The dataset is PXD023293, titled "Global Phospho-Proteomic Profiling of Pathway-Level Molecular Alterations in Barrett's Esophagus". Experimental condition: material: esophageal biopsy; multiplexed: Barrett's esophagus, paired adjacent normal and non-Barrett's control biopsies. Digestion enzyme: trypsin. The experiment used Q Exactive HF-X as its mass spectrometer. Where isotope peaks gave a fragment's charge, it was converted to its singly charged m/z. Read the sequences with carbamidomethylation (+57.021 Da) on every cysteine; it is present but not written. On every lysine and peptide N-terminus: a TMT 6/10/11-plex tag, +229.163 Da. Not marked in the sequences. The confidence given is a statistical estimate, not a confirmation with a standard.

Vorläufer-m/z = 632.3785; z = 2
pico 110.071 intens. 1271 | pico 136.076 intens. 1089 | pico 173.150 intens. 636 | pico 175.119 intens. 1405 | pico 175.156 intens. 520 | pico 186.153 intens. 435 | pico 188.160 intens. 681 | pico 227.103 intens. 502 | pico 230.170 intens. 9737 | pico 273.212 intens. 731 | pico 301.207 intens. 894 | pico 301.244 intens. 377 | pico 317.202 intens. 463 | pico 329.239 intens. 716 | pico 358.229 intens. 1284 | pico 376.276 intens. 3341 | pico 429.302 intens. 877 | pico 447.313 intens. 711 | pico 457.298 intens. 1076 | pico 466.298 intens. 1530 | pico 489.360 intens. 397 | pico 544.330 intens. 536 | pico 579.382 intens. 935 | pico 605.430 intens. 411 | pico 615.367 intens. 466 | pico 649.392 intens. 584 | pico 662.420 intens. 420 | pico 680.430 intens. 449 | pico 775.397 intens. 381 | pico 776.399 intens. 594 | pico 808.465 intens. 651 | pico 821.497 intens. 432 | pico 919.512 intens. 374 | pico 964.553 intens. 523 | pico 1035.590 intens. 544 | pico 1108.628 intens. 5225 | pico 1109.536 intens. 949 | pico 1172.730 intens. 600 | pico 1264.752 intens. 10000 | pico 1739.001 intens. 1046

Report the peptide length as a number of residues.
It has 8 residues.

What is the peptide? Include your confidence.
AGVSACIK
ID confidence: 99%

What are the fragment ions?
y1+	376.28
y2+	489.36
y3+	649.39
b1+	301.21
b2+	358.23
b3+	457.30
b4+	544.33
b5+	615.37
b6+	775.40
a1+	273.21
a3+	429.30
tag ion	230.17